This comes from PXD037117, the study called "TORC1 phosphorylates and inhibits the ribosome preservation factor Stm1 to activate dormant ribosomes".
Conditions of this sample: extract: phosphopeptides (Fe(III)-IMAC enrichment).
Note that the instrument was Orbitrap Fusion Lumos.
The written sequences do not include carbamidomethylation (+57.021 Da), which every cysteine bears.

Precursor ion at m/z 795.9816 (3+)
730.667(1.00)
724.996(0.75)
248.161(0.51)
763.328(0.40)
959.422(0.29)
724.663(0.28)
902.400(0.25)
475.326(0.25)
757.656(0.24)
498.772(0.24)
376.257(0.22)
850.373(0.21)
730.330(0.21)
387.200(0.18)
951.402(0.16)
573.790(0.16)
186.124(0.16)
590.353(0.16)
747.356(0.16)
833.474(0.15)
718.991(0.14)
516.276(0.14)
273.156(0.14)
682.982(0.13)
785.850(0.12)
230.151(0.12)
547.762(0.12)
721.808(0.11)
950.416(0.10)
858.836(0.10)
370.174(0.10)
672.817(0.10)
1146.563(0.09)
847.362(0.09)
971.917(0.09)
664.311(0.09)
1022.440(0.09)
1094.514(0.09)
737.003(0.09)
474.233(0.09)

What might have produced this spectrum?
{"SGKNSQEDS(ph)EDS(ph)EDKDVKTK": "very high"}

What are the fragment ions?
y2 = 248.16; y3 = 376.26; y4 = 475.33; y5 = 590.35; y7 = 833.47; b3 = 273.16; b4 = 387.20; b5 = 474.23; y2-18 = 230.15; y9-98^2 = 516.28; y10-98 = 1146.56; y10-98^2 = 573.79; y12-98^2 = 721.81; b4-17 = 370.17; precursor-98^3 = 763.33

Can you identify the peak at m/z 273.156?
Identity of m/z 273.156: b3 - the first 3 residues (SGK), charge 1+.

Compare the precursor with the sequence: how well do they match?
The expected m/z is 795.9825, making the error -1.2 ppm.

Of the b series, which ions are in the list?
b3, b4 and b5.

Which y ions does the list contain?
y2, y3, y4, y5 and y7.